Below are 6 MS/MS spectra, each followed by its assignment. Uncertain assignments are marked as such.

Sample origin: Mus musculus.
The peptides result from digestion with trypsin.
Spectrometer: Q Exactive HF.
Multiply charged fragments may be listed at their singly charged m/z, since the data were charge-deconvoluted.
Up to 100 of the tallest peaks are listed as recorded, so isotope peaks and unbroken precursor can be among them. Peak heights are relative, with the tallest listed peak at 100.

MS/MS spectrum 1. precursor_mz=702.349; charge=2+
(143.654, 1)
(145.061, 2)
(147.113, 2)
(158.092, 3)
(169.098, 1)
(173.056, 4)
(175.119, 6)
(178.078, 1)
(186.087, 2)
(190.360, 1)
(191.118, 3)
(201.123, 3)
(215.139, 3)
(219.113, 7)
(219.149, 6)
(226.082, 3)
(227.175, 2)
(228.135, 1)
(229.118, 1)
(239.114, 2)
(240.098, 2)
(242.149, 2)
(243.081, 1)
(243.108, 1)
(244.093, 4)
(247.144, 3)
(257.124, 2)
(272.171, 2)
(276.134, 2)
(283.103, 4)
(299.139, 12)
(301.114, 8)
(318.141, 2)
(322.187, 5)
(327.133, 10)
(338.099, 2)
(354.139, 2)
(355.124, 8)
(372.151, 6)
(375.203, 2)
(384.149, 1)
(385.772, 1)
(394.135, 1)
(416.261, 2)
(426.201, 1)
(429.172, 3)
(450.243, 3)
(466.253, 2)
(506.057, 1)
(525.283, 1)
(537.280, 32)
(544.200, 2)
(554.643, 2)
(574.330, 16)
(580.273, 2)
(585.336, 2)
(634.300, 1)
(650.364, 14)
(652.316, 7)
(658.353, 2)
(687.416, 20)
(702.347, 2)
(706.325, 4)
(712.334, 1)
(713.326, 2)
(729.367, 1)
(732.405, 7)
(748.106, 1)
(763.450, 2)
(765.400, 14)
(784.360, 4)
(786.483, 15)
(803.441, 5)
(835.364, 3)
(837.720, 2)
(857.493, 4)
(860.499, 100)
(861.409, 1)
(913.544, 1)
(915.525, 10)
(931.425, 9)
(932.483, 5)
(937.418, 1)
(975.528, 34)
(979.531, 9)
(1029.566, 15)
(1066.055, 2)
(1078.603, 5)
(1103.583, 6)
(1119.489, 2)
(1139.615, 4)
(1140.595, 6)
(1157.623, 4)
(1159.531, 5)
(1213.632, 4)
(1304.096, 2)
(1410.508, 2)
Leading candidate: GDQQDPLLSQFR
How sure: near certain
Other possibilities: none found
Modified residues: none
Intensity explained: 47%
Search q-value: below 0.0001
Precursor neutral mass: 1402.683 Da
Fragment matches: 145.061 is a2, 158.092 is y1-17, 173.056 is b2, 175.119 is y1, 201.123 is internal LS, 227.175 is internal LL, 244.093 is internal DQ, 257.124 is internal QQ, 276.134 is internal QF, 283.103 is b3-18, 301.114 is b3, 322.187 is y2, 372.151 is internal DQQ, 429.172 is b4, 450.243 is y3, 537.280 is y4, 544.200 is b5, 650.364 is y5, 702.347 is precursor^2, 763.450 is y6, 860.499 is y7, 937.418 is b9-17, 975.528 is y8, 1103.583 is y9, 1213.632 is y10-18

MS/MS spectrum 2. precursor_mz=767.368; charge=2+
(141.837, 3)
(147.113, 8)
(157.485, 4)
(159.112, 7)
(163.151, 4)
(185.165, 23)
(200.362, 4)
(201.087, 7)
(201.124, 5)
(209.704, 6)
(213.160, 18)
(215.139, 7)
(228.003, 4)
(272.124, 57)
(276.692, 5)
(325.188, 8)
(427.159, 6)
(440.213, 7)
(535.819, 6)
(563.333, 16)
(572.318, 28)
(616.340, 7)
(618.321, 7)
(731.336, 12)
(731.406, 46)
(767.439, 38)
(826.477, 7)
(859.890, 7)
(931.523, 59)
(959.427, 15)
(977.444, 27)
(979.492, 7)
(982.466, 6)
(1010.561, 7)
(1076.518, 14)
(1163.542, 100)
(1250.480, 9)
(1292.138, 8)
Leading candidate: EAAVSVQEESDLEK
How sure: very likely
Other possibilities: none found
Modified residues: none
Intensity explained: 39%
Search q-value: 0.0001
Precursor neutral mass: 1532.721 Da
Fragment matches: 147.113 is y1, 201.087 is b2, 272.124 is b3, 440.213 is b5-18, 959.427 is y8-18, 977.444 is y8, 1076.518 is y9, 1163.542 is y10

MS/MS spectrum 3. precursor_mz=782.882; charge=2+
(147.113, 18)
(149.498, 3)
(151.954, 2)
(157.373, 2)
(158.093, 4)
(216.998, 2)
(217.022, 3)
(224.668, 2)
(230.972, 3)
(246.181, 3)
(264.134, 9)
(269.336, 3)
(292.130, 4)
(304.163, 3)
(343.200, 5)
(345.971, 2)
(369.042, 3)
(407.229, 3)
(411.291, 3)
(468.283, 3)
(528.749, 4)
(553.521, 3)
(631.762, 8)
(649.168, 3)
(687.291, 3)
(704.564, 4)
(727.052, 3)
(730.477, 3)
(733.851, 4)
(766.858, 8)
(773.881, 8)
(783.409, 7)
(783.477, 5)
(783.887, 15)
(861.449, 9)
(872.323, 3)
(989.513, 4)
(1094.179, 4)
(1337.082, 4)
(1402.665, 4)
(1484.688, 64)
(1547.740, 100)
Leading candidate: QYFHQLQEMNVK
How sure: very likely
Other possibilities: none found
Modified residues: none
Intensity explained: 19%
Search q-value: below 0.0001
Precursor neutral mass: 1563.749 Da
Fragment matches: 147.113 is y1, 246.181 is y2, 264.134 is a2, 292.130 is b2, 343.200 is y3-17, 528.749 is b8-18^2, 687.291 is b5-17, 773.881 is precursor-18^2, 861.449 is y7, 989.513 is y8

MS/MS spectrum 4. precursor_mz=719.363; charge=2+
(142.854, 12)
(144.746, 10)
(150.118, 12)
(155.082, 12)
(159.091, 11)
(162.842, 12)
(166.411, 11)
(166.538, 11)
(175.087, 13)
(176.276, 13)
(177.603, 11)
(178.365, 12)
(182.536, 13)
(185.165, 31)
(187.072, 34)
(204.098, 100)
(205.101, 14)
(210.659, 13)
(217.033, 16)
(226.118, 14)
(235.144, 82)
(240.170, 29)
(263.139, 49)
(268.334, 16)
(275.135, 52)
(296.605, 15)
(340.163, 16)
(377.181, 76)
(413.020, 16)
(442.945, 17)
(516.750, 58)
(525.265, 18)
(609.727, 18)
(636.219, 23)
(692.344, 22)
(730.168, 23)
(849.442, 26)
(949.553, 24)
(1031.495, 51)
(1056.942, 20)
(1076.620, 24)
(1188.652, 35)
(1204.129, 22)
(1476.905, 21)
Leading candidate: LAKM(+15.99)MTAGLQDSR
How sure: long shot
Other possibilities: LAKMM(+15.99)TAGLQDSR [long shot]
The peaks do not settle the modification site.
Precursor neutral mass: 1436.711 Da
Fragment matches, taking the likeliest candidate: 377.181 is y3, 692.344 is b6

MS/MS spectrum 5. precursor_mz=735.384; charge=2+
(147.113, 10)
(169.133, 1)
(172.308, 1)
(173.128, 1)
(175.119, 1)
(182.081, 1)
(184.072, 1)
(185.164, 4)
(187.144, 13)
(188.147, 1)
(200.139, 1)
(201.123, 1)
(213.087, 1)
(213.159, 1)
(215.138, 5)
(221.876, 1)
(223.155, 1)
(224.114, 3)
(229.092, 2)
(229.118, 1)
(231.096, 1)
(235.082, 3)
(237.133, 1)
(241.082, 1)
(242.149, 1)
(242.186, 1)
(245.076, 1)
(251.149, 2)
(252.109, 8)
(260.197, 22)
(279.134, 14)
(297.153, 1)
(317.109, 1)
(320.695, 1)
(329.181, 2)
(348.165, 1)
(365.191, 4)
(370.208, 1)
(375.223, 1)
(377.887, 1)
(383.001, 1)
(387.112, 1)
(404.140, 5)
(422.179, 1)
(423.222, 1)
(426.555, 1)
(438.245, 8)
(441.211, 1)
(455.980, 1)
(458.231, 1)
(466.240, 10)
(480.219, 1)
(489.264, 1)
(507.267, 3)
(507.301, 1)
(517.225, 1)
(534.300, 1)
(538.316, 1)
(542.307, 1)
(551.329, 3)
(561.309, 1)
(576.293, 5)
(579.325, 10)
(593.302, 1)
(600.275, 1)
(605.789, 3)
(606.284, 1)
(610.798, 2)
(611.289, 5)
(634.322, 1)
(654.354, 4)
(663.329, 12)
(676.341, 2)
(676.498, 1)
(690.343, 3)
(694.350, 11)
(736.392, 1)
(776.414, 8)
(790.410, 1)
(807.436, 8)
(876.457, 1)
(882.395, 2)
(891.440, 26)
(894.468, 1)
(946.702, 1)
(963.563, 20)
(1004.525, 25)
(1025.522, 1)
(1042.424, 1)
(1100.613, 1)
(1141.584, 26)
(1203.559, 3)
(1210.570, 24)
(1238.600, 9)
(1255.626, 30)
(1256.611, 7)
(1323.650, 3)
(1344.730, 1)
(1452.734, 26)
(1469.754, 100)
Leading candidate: TLNHLDISSNDLK
How sure: near certain
Other possibilities: none found
Modified residues: none
Intensity explained: 76%
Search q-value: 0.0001
Precursor neutral mass: 1468.753 Da
Fragment matches: 147.113 is y1, 173.128 is internal IS-28, 187.144 is a2, 188.147 is a2 13C, 201.123 is internal IS, 215.138 is b2, 223.155 is internal HL-28, 224.114 is internal NH-28, 229.118 is internal LD, 242.186 is y2-18, 251.149 is internal HL, 252.109 is internal NH, 260.197 is y2, 317.109 is internal SND, 329.181 is b3, 365.191 is internal LNH, 375.223 is y3, 404.140 is internal SSND, 438.245 is a4, 466.240 is b4, 480.219 is internal NHLD, 489.264 is y4, 551.329 is a5, 561.309 is b5-18, 576.293 is y5, 579.325 is b5, 605.789 is b11^2, 663.329 is y6, 676.341 is b6-18, 694.350 is b6, 776.414 is y7, 790.410 is b7-17, 807.436 is b7, 876.457 is b8-18, 891.440 is y8, 894.468 is b8, 1004.525 is y9, 1141.584 is y10, 1210.570 is b11, 1238.600 is y11-17, 1255.626 is y11, 1323.650 is b12, 1469.754 is precursor

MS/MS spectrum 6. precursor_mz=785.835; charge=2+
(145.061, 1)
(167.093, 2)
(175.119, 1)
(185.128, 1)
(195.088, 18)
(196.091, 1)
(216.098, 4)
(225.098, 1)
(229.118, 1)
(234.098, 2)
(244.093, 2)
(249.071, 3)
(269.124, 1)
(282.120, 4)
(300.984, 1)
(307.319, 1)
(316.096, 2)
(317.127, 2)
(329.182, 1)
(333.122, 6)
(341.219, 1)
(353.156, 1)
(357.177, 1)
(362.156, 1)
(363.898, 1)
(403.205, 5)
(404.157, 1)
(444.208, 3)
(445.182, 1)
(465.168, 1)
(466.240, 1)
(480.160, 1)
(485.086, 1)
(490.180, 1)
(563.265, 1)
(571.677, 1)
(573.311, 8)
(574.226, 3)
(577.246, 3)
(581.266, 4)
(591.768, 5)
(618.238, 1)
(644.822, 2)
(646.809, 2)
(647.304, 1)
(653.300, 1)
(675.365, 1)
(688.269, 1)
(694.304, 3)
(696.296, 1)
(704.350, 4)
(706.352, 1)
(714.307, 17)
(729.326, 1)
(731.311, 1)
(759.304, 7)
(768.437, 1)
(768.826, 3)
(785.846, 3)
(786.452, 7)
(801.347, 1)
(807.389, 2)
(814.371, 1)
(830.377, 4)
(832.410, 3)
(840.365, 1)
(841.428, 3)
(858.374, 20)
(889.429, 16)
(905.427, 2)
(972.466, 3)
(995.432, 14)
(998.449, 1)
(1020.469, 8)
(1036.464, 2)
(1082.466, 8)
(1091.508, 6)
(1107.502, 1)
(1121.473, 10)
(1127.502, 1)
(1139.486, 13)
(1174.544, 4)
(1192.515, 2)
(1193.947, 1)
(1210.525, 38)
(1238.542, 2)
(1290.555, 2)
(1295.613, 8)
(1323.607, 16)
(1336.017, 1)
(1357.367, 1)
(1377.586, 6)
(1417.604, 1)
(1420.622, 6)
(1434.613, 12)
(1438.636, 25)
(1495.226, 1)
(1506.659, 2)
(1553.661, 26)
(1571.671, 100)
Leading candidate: M(+15.99)GQM(+15.99)AMGGAMGINNR
How sure: very likely
Other possibilities: none found
Modified residues: oxidation on M1 and oxidation on M4
Intensity explained: 13%
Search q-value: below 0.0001
Precursor neutral mass: 1569.655 Da
Fragment matches: 175.119 is y1, 269.124 is b3-64, 316.096 is b3-17, 333.122 is b3, 403.205 is y3, 480.160 is b4, 573.311 is y5, 618.238 is b6-64, 704.350 is y6, 832.410 is y8, 889.429 is y9, 1020.469 is y10, 1091.508 is y11, 1174.544 is y12-64, 1238.542 is y12